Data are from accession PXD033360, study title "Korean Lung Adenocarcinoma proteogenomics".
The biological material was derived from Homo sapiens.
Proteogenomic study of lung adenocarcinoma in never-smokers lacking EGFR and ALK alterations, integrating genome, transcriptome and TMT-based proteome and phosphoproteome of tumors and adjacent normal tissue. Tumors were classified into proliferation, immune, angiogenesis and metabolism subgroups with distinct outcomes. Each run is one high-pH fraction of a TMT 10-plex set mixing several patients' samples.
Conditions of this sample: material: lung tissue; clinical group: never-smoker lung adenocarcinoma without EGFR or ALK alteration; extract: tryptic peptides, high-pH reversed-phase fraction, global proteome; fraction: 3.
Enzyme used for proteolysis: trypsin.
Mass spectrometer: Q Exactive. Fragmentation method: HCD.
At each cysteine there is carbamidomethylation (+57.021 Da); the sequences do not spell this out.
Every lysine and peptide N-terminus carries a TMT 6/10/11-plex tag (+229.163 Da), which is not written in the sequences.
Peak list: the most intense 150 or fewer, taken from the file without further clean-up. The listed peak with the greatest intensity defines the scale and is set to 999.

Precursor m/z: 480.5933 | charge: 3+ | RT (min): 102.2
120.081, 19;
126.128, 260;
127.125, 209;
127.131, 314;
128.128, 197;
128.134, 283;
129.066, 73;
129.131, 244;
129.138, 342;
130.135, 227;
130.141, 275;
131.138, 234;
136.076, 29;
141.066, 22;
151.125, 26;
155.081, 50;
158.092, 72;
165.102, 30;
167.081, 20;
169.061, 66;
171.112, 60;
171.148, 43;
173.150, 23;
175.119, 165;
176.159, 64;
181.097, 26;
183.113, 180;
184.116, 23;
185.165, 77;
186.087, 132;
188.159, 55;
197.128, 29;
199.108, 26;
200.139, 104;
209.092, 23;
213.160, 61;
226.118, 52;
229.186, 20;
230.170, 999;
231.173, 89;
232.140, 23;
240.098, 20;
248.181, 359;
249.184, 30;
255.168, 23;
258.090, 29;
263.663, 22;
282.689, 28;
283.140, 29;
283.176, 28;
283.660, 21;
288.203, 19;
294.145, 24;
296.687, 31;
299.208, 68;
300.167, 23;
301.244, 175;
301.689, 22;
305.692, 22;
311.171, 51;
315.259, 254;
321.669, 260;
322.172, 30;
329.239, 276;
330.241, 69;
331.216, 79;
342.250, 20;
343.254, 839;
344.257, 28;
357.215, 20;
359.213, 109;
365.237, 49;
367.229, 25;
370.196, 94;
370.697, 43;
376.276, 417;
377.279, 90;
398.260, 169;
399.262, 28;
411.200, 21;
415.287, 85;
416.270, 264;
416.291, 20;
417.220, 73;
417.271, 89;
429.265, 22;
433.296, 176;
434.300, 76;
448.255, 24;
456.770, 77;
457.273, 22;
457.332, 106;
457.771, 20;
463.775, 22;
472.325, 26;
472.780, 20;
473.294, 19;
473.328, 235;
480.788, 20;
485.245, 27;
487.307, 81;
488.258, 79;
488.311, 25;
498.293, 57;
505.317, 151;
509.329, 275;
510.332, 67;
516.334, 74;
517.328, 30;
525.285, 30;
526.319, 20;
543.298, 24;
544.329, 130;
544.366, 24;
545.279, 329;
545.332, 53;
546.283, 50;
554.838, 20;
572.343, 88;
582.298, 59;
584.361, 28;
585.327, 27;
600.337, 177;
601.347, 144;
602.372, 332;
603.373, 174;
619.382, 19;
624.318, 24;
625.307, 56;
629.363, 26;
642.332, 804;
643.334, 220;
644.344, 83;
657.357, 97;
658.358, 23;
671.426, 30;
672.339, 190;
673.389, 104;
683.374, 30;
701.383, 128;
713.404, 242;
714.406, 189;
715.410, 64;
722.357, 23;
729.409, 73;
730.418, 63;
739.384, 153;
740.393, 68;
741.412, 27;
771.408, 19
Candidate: LPCTPPGAGQGR (secure, 99%)
Elemental formula: C58[13C]4H103N18[15N]O18S
Monoisotopic mass: 1438.7554 Da
Mass error: +1.9 ppm
Intensity explained: 51%
Bonds covered: 9 of 11
Organism: Homo sapiens
Neutral mass: 1438.758 Da
Stretches of unproven order: P2-C3, G9-Q10
Peak assignments: 126.128 (reporter ion), 127.125 (reporter ion), 127.131 (reporter ion), 128.128 (reporter ion), 128.134 (reporter ion), 129.131 (reporter ion), 129.138 (reporter ion), 130.135 (reporter ion), 130.141 (reporter ion), 131.138 (reporter ion), 158.092 (y1-17), 175.119 (y1), 186.087 (int GAG), 226.118 (int PGA), 230.170 (intact tag), 231.173 (intact tag isotope), 232.140 (y2), 283.140 (int PGAG), 315.259 (a1), 321.669 (y7^2+), 322.172 (y7^2+ isotope), 343.254 (b1), 344.257 (b1 isotope), 370.196 (y8^2+), 370.697 (y8^2+ isotope), 411.200 (int PGAGQ), 417.220 (y4), 488.258 (y5), 545.279 (y6), 546.283 (y6 isotope), 572.343 (a3), 600.337 (b3), 625.307 (y7-17), 642.332 (y7), 643.334 (y7 isotope), 644.344 (y7 2nd isotope), 673.389 (a4), 683.374 (b4-18), 701.383 (b4), 722.357 (y8-17), 739.384 (y8), 740.393 (y8 isotope)